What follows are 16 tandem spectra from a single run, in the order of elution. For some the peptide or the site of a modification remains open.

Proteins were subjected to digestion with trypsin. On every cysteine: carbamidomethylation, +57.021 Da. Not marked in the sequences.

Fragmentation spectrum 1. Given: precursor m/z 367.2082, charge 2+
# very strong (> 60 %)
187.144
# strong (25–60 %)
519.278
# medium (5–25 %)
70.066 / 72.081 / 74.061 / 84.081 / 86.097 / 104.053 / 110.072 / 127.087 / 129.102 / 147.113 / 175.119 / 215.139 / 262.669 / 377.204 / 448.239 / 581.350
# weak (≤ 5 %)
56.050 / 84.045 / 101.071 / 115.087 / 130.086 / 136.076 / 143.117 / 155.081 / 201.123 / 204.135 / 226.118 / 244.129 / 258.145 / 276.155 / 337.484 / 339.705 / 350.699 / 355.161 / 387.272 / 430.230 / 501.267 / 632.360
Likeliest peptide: TLAATEK
Probability: 0.98
Modified residues: none
Share of listed intensity explained: 72%
Order not fixed by the main ion series: none
Marked peaks:
m/z 74.061: a1
m/z 84.045: immonium E-H2O
m/z 84.081: immonium K-NH3
m/z 86.097: immonium L/I
m/z 129.102: y1-H2O
m/z 130.086: y1-NH3
m/z 147.113: y1
m/z 187.144: a2
m/z 215.139: b2
m/z 226.118: internal-AAT-H2O
m/z 244.129: internal-AAT
m/z 258.145: y2-H2O
m/z 276.155: y2
m/z 377.204: y3
m/z 430.230: y4-H2O
m/z 448.239: y4
m/z 501.267: y5-H2O
m/z 519.278: y5
m/z 632.360: y6

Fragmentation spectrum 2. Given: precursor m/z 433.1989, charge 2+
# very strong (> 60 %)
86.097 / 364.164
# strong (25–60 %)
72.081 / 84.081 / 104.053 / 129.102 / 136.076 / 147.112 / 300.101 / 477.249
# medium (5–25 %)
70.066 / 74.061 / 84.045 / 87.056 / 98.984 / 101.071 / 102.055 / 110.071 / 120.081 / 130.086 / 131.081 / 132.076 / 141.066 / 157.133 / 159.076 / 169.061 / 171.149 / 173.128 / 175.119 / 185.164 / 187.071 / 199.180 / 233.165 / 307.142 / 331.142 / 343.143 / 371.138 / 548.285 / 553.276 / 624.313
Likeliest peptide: EGMMELR
Probability: 0.25
Not ruled out: anything else (0.75)
Marked peaks:
m/z 84.045: immonium E-H2O
m/z 86.097: immonium L/I
m/z 102.055: a1
m/z 104.053: immonium M
m/z 159.076: a2
m/z 169.061: b2-H2O
m/z 175.119: y1
m/z 187.071: b2
m/z 300.101: b3-H2O
m/z 548.285: y4

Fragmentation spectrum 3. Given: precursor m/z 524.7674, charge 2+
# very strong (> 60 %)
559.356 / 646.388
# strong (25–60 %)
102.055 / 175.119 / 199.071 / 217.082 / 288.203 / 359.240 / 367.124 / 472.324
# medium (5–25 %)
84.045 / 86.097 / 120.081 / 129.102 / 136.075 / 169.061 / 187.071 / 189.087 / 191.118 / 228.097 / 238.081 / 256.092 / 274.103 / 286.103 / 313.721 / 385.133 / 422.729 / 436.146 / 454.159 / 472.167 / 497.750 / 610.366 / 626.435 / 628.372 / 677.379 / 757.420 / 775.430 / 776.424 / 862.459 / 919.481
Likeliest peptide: unknown

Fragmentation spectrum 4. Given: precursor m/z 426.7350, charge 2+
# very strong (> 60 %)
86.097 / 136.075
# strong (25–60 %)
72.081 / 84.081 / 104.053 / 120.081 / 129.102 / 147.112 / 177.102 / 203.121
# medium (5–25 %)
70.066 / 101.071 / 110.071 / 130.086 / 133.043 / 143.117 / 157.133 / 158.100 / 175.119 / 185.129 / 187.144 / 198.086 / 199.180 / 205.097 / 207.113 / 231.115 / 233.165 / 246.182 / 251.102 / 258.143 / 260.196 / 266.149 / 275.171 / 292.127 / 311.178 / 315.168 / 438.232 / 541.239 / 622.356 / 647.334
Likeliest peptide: MVAIYQK
Probability: 0.65
Not ruled out: anything else (0.35)
Marked peaks:
m/z 72.081: immonium V
m/z 84.081: immonium K-NH3
m/z 86.097: immonium L/I
m/z 101.071: immonium Q
m/z 104.053: immonium M
m/z 129.102: y1-H2O
m/z 130.086: y1-NH3
m/z 136.075: immonium Y
m/z 147.112: y1
m/z 157.133: internal-AI-CO
m/z 185.129: internal-AI
m/z 203.121: a2
m/z 231.115: b2
m/z 258.143: y2-NH3
m/z 275.171: y2
m/z 292.127: internal-YQ
m/z 438.232: y3
m/z 622.356: y5

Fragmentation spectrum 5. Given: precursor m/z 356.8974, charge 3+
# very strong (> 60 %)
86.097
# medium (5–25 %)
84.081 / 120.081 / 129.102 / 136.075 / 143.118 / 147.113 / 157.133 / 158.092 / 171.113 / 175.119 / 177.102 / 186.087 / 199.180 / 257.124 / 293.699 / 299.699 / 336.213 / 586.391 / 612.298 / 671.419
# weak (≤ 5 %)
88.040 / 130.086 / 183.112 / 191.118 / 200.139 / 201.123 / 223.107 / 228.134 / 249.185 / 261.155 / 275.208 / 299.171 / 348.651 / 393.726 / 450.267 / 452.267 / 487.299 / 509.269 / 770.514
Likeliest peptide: VAAGAIAAALLK
Probability: 0.60
Not ruled out: anything else (0.40)
Marked peaks:
m/z 84.081: immonium K-NH3
m/z 86.097: immonium L/I
m/z 129.102: y1-H2O
m/z 130.086: y1-NH3
m/z 143.118: a2
m/z 147.113: y1
m/z 171.113: b2
m/z 293.699: y6²⁺
m/z 299.171: b4
m/z 586.391: y6
m/z 770.514: y8

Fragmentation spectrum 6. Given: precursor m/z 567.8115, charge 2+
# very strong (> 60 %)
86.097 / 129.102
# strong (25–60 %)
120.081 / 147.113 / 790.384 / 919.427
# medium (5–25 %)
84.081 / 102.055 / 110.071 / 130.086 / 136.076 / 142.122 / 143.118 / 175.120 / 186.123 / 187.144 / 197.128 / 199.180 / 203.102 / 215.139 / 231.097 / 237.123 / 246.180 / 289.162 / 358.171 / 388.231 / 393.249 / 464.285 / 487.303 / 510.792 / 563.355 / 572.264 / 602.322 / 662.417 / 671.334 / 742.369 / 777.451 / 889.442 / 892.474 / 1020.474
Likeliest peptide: ELGTGQFGVVK
Probability: 0.65
Not ruled out: anything else (0.35)
Marked peaks:
m/z 84.081: immonium K-NH3
m/z 86.097: immonium L/I
m/z 102.055: a1
m/z 120.081: immonium F
m/z 129.102: y1-H2O
m/z 130.086: y1-NH3
m/z 147.113: y1
m/z 215.139: a2
m/z 246.180: y2
m/z 790.384: b8
m/z 889.442: b9
m/z 892.474: y9

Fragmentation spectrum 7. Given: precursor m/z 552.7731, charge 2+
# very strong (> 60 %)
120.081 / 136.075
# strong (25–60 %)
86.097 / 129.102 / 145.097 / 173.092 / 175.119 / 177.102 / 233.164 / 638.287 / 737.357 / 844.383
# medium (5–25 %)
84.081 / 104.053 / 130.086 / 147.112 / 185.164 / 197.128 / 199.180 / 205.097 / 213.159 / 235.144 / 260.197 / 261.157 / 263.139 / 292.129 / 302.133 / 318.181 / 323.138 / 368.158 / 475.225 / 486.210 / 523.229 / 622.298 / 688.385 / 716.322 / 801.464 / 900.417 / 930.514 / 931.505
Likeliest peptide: unidentified
Part of the spectrum fits: GFYVYNADR [z=2] - y1 175.119, b2 205.097, b3 368.158, y4 475.225, y5 638.287, y6 737.357, y7 900.417

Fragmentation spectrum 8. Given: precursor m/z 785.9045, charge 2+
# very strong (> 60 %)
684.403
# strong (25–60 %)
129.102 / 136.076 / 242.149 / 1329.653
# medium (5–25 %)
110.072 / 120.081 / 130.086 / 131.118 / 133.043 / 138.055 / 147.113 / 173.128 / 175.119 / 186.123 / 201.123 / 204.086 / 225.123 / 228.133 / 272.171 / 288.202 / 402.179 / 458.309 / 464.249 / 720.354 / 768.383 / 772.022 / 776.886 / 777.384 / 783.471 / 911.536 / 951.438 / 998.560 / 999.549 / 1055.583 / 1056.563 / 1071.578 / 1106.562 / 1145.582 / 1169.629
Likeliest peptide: unknown

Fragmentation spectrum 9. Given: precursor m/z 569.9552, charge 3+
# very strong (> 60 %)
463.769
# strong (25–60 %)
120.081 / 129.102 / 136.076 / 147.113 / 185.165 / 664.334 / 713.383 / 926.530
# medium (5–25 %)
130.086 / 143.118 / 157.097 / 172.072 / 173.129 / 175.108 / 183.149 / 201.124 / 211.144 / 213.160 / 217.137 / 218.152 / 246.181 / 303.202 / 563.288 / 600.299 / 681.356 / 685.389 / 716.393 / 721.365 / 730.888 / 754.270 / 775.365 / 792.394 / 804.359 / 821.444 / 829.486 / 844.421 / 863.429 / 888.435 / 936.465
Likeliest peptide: none found

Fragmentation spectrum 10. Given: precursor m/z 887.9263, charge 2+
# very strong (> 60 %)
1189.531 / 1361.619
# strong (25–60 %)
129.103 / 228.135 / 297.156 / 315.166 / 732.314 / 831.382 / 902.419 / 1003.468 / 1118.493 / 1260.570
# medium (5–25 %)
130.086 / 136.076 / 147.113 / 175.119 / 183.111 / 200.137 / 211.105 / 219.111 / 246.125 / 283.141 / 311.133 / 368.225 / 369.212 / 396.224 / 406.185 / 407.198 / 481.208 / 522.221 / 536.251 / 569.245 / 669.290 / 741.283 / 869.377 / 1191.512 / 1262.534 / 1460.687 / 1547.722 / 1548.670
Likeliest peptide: not identified

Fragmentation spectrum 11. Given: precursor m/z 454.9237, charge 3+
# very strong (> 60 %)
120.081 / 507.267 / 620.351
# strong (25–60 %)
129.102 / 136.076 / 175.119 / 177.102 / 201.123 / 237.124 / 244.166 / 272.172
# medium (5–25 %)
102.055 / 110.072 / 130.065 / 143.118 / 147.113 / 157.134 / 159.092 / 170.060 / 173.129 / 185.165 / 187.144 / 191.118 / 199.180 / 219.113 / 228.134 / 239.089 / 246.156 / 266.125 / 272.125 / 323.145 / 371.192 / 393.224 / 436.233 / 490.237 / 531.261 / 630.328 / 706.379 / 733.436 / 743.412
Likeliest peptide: MKDGVVLLNFAR
Probability: 0.85
Not ruled out: MKDGVVILNFAR (0.10)
Modified residues: none
Share of listed intensity explained: 50%
Order not fixed by the main ion series: M1-V5
Marked peaks, assuming the first:
m/z 120.081: immonium F
m/z 175.119: y1
m/z 191.118: internal-FA-CO
m/z 219.113: internal-FA
m/z 228.134: internal-LN
m/z 246.156: y2
m/z 272.125: internal-DGV
m/z 371.192: internal-DGVV
m/z 393.224: y3
m/z 490.237: y4-NH3
m/z 507.267: y4
m/z 531.261: b5
m/z 620.351: y5
m/z 630.328: b6
m/z 733.436: y6
m/z 743.412: b7

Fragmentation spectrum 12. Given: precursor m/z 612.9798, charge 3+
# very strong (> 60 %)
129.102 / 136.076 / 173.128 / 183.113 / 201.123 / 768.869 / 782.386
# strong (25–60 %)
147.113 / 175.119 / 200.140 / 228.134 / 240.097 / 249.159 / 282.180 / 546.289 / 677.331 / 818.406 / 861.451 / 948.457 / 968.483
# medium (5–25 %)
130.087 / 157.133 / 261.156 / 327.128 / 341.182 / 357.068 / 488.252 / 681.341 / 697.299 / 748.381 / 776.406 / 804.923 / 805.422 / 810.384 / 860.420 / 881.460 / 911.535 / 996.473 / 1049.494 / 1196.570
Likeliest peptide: unknown

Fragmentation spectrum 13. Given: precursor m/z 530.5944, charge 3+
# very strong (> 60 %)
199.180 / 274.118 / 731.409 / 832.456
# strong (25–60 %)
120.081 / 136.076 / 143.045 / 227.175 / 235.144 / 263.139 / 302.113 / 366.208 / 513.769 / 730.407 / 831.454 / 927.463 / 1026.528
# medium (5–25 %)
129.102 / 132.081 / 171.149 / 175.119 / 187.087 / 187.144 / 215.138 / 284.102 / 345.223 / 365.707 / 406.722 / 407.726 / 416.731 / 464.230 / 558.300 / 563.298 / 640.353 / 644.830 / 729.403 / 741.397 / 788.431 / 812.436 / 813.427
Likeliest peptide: no confident match

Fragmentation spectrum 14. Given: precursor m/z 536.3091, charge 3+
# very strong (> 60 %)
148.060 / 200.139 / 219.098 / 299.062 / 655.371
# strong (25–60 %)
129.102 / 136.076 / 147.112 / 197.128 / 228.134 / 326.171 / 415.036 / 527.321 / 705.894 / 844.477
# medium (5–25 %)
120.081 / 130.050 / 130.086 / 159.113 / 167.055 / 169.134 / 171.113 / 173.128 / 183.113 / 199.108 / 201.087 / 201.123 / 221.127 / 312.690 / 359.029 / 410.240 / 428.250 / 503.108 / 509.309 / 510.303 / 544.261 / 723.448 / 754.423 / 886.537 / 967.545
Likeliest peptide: not identified

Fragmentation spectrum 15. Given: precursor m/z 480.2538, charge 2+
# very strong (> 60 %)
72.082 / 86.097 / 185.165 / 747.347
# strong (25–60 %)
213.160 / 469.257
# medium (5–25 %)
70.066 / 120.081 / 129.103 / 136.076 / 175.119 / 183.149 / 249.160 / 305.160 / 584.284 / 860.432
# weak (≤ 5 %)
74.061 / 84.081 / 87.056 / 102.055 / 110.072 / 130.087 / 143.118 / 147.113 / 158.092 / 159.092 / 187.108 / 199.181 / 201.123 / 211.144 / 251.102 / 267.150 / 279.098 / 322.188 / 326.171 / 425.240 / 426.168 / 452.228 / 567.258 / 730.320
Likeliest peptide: VLYDFFR
Probability: 0.98
Modified residues: none
Share of listed intensity explained: 86%
Order not fixed by the main ion series: none
Marked peaks:
m/z 72.082: immonium V
m/z 86.097: immonium L/I
m/z 120.081: immonium F
m/z 136.076: immonium Y
m/z 158.092: y1-NH3
m/z 175.119: y1
m/z 185.165: a2
m/z 213.160: b2
m/z 251.102: internal-YD-CO
m/z 279.098: internal-YD
m/z 305.160: y2-NH3
m/z 322.188: y2
m/z 426.168: internal-YDF
m/z 452.228: y3-NH3
m/z 469.257: y3
m/z 567.258: y4-NH3
m/z 584.284: y4
m/z 730.320: y5-NH3
m/z 747.347: y5
m/z 860.432: y6

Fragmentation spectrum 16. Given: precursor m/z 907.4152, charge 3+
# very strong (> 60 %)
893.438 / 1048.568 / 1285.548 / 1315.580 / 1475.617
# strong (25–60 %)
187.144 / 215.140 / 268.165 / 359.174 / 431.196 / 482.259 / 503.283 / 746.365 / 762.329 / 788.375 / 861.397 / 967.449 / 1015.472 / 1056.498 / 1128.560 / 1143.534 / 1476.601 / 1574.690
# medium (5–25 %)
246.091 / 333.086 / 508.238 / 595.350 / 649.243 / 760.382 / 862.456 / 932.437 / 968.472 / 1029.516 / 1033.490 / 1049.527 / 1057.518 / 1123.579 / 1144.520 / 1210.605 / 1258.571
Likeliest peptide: no peptide assigned